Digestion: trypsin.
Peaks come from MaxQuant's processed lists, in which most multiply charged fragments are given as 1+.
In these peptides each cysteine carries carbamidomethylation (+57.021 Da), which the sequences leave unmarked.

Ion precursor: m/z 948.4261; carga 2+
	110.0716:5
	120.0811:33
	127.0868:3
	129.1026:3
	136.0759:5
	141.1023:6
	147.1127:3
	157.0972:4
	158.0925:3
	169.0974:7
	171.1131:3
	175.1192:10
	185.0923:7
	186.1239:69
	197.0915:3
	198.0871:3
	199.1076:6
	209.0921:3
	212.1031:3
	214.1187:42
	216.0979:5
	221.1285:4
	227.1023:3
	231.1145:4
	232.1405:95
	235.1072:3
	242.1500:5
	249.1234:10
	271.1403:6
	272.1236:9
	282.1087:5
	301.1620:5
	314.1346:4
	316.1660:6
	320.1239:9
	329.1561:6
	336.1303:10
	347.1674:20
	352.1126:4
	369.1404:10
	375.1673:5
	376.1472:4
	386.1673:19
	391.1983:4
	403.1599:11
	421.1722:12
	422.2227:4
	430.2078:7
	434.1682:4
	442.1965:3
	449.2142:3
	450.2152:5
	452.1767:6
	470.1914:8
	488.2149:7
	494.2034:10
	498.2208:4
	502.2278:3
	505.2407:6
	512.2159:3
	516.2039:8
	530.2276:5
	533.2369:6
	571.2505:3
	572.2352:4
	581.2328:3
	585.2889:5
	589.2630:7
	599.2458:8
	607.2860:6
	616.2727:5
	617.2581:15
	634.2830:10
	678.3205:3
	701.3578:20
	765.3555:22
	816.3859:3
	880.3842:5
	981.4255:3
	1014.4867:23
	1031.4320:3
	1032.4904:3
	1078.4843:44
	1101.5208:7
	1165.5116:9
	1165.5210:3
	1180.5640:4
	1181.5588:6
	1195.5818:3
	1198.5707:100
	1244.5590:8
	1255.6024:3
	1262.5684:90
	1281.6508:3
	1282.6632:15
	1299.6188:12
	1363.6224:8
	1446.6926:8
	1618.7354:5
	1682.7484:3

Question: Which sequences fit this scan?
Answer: NVGDFTPSPTDSAIM(ox)N(deam)GR
Confidence: 99%

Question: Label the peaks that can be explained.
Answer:
| m/z | ion |
|---|---|
| 120.0811 | immonium F |
| 129.1026 | int(VG-CO) |
| 157.0972 | int(VG) |
| 158.0925 | y1-NH3 |
| 171.1131 | int(TP-CO) |
| 175.1192 | y1 |
| 185.0923 | int(PS) |
| 186.1239 | a2 |
| 197.0915 | b2-NH3 |
| 199.1076 | int(TP) |
| 214.1187 | b2 |
| 221.1285 | int(FT-CO) |
| 231.1145 | int(FT-H2O) |
| 232.1405 | y2 |
| 249.1234 | int(FT) |
| 271.1403 | b3 |
| 272.1236 | int(VGD) |
| 314.1346 | int(PTD) |
| 320.1239 | int(GDF) |
| 329.1561 | y3-H2O |
| 347.1674 | y3 |
| 369.1404 | b4-NH3 |
| 386.1673 | b4 |
| 421.1722 | int(GDFT) |
| 430.2078 | y4-CH4SO |
| 494.2034 | y4 |
| 498.2208 | int(PSPTD) |
| 505.2407 | a5 |
| 516.2039 | b5-NH3 |
| 533.2369 | b5 |
| 585.2889 | int(PTDSAI) |
| 607.2860 | y5 |
| 616.2727 | b6-H2O |
| 617.2581 | b6-NH3 |
| 634.2830 | b6 |
| 678.3205 | y6 |
| 701.3578 | y7-CH4SO |
| 765.3555 | y7 |
| 816.3859 | y8-CH4SO |
| 880.3842 | y8 |
| 981.4255 | y9 |
| 1014.4867 | y10-CH4SO |
| 1078.4843 | y10 |
| 1101.5208 | y11-CH4SO |
| 1165.5116 | y11 |
| 1198.5707 | y12-CH4SO |
| 1244.5590 | y12-H2O |
| 1262.5684 | y12 |
| 1299.6188 | y13-CH4SO |
| 1363.6224 | y13 |
| 1446.6926 | y14-CH4SO |
| 1618.7354 | y16-CH4SO |
| 1682.7484 | y16 |

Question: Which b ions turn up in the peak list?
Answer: b2, b3, b4, b5 and b6.

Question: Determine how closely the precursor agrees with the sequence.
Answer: From the calculated m/z, 948.4256, an error of +0.5 ppm follows.